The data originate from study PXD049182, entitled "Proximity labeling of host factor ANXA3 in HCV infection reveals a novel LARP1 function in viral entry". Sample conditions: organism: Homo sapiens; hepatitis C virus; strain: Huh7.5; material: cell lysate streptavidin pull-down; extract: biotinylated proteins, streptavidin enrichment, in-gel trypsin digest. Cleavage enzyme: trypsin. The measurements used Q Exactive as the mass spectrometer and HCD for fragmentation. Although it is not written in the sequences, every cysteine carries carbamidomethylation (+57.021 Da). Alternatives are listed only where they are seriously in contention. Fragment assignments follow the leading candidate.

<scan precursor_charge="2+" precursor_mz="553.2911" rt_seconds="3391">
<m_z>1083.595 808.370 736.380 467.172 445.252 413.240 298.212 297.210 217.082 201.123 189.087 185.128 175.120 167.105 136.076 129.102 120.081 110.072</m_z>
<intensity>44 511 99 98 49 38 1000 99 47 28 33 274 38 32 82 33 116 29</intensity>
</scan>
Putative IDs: no confident match
Measured neutral mass: 1104.568 Da